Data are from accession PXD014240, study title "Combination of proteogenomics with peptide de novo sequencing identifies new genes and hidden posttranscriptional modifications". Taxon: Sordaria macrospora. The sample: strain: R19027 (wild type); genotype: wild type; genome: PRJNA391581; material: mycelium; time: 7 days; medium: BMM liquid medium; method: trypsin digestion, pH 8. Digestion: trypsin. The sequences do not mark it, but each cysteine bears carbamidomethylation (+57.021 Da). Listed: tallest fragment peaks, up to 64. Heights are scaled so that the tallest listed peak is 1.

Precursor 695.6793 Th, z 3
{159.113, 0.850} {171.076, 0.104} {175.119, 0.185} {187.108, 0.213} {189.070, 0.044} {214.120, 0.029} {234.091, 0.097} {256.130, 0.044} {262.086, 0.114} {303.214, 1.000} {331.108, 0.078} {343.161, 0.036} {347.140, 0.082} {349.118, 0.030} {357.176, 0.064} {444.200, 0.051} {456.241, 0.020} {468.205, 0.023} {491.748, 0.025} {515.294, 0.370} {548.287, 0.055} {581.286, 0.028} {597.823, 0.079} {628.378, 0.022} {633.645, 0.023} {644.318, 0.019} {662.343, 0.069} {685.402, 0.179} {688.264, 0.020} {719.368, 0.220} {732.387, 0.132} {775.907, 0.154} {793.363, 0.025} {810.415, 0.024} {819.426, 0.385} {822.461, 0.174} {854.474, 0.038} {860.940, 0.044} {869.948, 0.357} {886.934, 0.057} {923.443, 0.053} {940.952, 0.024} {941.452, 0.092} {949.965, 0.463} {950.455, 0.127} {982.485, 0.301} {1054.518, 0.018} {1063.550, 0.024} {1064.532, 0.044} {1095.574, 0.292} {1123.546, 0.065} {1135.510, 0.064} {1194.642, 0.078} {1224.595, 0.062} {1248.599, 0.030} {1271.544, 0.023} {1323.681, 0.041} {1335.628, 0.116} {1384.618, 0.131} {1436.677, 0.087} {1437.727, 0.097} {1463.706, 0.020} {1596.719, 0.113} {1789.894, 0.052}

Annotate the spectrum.
a2	159.113
y1	175.119
b2	187.108
internal CT-CO	234.091
internal CT	262.086
y2	303.214
internal CTS-H2O	331.108
internal NEV	343.161
b3	347.140
internal CTS	349.118
internal LNE	357.176
internal ICHG	468.205
y8^2	491.748
y4	515.294
y9^2	548.287
y10^2	597.823
y5	628.378
y16^3	633.645
y11^2	662.343
y6	685.402
y12^2	719.368
y13^2	775.907
y14-H2O^2	810.415
y14^2	819.426
y7	822.461
y15-H2O^2	860.940
y15^2	869.948
y16-H2O^2	940.952
y16-NH3^2	941.452
y16^2	949.965
y8	982.485
y9	1095.574
y10	1194.642
y11	1323.681
y12	1437.727

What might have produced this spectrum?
{"SVCTSLNEVICHGIPDKR": "near certain, 99%"}